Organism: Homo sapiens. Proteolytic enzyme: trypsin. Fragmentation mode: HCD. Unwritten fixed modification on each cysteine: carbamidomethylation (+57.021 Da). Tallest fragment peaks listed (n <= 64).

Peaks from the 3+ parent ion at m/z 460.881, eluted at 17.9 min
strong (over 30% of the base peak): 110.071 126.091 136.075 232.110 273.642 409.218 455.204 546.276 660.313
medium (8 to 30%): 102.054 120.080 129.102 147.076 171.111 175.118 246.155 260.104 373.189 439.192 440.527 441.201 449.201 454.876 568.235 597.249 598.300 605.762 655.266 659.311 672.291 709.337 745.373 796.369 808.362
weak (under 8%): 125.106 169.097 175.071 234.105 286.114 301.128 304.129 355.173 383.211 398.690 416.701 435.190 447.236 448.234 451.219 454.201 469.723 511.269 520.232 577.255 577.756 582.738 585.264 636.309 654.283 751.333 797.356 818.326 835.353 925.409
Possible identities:
- (ac)-KGNNESYHYAR | 99%
Mods: acetylation on the N-terminus | Cleavages seen: 10 of 10 | Protein: 1,4-alpha-glucan-branching enzyme (GBE1, Q04446) | Position in protein: 554-564 | Species: Homo sapiens | Residues the ladder does not order: none
Assigned peaks:
102.054  immonium E
110.071  immonium H
136.075  immonium Y
171.111  b1
175.118  y1
246.155  y2
273.642  y4²⁺
286.114  internal GNN
301.128  internal YH
355.173  y5²⁺
398.690  y6²⁺
409.218  y3
439.192  b4-NH3
454.201  y7-H2O²⁺
454.876  parent-H2O³⁺
455.204  parent-NH3³⁺
520.232  y8²⁺
546.276  y4
568.235  b9²⁺
577.255  y9²⁺
577.756  y9²⁺ isotope
585.264  b5
597.249  y10-NH3²⁺
605.762  y10²⁺
654.283  b6-H2O
655.266  b6-NH3
672.291  b6
709.337  y5
796.369  y6
818.326  b7-NH3
835.353  b7
925.409  y7